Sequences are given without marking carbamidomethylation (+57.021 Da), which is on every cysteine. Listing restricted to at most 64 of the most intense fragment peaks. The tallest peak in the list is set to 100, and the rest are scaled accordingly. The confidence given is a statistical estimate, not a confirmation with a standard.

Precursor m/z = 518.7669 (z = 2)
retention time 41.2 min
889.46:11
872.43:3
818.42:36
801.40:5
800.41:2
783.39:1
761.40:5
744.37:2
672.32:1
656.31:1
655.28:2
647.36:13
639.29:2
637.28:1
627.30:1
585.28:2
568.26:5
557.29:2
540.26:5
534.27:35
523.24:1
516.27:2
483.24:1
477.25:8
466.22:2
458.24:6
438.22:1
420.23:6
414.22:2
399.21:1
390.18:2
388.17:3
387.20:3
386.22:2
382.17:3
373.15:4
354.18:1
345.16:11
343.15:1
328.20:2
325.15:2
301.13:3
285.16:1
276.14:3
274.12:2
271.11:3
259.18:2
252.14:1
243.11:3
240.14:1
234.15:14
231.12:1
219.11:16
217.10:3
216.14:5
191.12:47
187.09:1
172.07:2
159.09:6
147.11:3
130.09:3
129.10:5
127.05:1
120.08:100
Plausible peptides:
1. FAGNLGGWSK, 0.99
Modified residues: none | Chemical formula: C48H69N13O13 | Explained intensity: 82% | Protein: Acetyl-coenzyme A thioesterase (ACOT12, Q8WYK0) | Organism: Homo sapiens | Order taken from the database: none
Explained peaks: 120.08: imm. F, 129.10: y1-18, 130.09: y1-17, 147.11: y1, 159.09: imm. W, 172.07: internal GN, 191.12: a2, 216.14: y2-18, 219.11: b2, 234.15: y2, 243.11: internal AGN, 274.12: internal WS, 276.14: b3, 285.16: internal GNL, 301.13: internal GGW, 373.15: b4-17, 388.17: internal GGWS, 390.18: b4, 414.22: internal LGGW, 420.23: y3, 477.25: y4, 516.27: y5-18, 534.27: y5, 647.36: y6, 744.37: y7-17, 761.40: y7, 800.41: y8-18, 801.40: y8-17, 818.42: y8, 872.43: y9-17, 889.46: y9

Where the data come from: Species sampled: Homo sapiens. Peptide fragmentation: HCD.